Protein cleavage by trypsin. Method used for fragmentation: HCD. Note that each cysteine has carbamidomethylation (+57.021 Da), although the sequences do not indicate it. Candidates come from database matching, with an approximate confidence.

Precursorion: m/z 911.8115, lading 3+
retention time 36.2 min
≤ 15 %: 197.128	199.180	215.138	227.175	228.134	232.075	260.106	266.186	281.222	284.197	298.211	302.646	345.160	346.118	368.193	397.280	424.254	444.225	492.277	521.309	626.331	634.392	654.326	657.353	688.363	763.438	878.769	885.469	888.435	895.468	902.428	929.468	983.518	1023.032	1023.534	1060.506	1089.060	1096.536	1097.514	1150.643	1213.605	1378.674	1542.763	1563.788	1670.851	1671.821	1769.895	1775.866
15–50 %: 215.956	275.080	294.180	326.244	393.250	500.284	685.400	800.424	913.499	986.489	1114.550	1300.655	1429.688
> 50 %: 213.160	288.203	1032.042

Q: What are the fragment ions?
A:
- 288.20: y2
- 1032.04: y19(2+)
- 213.16: b2
- 685.40: y6
- 500.28: y4
- 326.24: b3
- 986.49: y9
- 393.25: internal PPVV
- 294.18: internal PPV
- 275.08: internal CN
- 800.42: y7
- 1429.69: y13
- 1114.55: y10
- 1300.66: y12
- 521.31: internal PPVVQ
- 1023.53: y19-17(2+)
- 983.52: y18(2+)
- 345.16: internal LAC
- 1542.76: y14
- 634.39: internal PPVVQI
- 232.08: internal AC
- 227.18: internal LL
- 1670.85: y15
- 228.13: internal VQ
- 397.28: b4
- 197.13: internal PV
- 1097.51: y10-17
- 199.18: internal LL-28
- 654.33: b6-17
- 298.21: internal LLA
- 1769.90: y16
- 346.12: internal ACN
- 1213.61: y11
- 929.47: y8
- 424.25: internal PVVQ
- 1023.03: y19-18(2+)
- 1089.06: y20(2+)
- 1096.54: y10-18

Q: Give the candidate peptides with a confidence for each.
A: VLLACNPPVVQIESVQGEDGKPDLR, probability 99%

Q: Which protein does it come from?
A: Dipeptidyl peptidase 3 (EmuJ_001028100, A0A068YK72), residues 572 to 596.

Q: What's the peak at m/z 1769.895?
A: The signal at m/z 1769.895 corresponds to y16, namely the last 16 residues (VQIESVQGEDGKPDLR), charge 1+.

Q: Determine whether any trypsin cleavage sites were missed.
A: It has none.